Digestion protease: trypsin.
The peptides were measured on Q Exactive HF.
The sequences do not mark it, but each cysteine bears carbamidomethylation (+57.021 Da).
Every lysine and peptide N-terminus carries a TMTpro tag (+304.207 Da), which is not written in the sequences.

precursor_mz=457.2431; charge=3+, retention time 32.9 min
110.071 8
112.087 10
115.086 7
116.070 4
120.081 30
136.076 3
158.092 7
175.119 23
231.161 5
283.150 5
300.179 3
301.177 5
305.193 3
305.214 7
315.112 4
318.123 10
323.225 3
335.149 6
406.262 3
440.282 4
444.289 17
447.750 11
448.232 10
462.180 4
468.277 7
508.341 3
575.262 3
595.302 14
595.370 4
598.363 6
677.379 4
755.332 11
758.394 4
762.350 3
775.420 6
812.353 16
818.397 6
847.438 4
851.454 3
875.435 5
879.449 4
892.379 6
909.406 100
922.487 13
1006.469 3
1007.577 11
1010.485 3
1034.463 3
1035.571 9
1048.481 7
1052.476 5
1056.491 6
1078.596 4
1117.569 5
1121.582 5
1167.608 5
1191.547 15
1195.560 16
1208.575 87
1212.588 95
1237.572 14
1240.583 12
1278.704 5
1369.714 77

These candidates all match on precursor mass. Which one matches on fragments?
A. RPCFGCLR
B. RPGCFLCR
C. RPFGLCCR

Option B.

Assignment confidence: secure
Fragment matches: y1 at 175.119; y2 at 335.149; y3 at 448.232; y4 at 595.302; y5 at 755.332; y6 at 812.353; y7 at 909.406; b1^2 at 231.161; b4 at 775.420; b5 at 922.487; b6 at 1035.571; y1-NH3 at 158.092; y2-NH3 at 318.123; y7-NH3 at 892.379; b3-NH3 at 598.363; b4-NH3 at 758.394; a6 at 1007.577; p at 1369.714; int(PGC) at 315.112; int(PGCF) at 462.180; int(PGCFL) at 575.262; immonium R-NH3 at 112.087; immonium F at 120.081; cleaved tag at 305.214